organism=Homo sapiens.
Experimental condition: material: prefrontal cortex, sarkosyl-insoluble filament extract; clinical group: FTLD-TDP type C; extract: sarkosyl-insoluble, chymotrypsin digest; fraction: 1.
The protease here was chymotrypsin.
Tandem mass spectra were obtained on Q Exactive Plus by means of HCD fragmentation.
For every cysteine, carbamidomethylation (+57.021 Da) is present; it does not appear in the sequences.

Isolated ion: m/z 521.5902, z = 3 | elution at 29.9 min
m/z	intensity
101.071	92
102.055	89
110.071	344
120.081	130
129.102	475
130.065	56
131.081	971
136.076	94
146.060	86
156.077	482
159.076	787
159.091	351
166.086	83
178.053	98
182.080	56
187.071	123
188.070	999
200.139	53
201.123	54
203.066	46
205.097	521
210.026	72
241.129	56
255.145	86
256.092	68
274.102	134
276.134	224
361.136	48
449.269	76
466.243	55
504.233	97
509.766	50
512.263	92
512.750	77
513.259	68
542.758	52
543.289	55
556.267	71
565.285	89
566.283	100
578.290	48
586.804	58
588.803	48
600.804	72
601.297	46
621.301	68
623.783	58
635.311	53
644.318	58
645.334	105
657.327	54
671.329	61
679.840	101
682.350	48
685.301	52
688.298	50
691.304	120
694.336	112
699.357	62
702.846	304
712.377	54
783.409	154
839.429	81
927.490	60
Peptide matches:
1. SADSASRKQEVQAW	0.90
Formula: C65H103N21O24; Theoretical neutral mass: 1561.7485 Da; Bond coverage: 5 of 13; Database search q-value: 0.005
Fragment assignments: 101.07 (immonium Q); 102.06 (immonium E); 131.08 (a2); 159.08 (b2); 159.09 (immonium W); 187.07 (internal AD); 203.07 (internal DS); 205.10 (y1); 256.09 (b3-18); 274.10 (b3); 276.13 (y2); 361.14 (b4); 635.31 (b12-18^2); 644.32 (b12^2); 645.33 (y11^2); 671.33 (b13-17^2); 679.84 (b13^2); 694.34 (y12-17^2); 702.85 (y12^2)